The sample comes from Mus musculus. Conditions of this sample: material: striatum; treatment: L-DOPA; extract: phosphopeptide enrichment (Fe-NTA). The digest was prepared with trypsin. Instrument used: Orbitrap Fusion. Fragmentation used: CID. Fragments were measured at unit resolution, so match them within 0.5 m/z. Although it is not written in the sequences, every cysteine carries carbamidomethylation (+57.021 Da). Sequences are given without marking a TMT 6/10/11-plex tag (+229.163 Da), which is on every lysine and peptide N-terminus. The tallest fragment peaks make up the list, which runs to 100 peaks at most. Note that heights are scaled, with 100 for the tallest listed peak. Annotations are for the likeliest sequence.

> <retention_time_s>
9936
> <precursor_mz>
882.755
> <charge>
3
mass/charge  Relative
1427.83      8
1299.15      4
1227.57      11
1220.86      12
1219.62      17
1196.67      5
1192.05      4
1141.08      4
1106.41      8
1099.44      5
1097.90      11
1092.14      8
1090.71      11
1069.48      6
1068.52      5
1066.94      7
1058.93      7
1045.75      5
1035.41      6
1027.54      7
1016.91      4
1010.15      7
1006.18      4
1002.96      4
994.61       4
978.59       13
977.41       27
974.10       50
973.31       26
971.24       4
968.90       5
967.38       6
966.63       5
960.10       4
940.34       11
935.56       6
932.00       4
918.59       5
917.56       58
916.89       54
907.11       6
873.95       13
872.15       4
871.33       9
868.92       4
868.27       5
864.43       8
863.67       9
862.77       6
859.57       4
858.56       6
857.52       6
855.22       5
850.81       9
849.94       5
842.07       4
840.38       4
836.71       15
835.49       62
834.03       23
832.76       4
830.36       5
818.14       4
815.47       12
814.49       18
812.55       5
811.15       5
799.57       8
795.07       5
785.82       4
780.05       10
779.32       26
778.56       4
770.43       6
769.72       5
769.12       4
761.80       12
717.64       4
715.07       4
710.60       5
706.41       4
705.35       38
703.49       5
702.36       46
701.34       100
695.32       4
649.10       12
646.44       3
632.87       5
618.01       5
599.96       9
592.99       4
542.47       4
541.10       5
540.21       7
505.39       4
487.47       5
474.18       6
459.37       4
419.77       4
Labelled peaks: y6 701.34, y7 814.49, y8 977.41, y9 1090.71, y10 1219.62, b6 940.34, b7 1027.54, b9 1227.57, b12^2 779.32, b13^2 835.49, b14^2 916.89, b11-H2O^2 705.35, b16-H3PO4^2 or b15^2 973.31, y6 13C 702.36, y7 13C 815.47, y8 13C 978.59
Possible identities:
#1 QNS[Phospho]ATESAESIEIYIPEAQTR	0.65
#2 QNSAT[Phospho]ESAESIEIYIPEAQTR	0.30
Source protein: Disks large-associated protein 1 (Dlgap1, Q9D415); Taxon: Mus musculus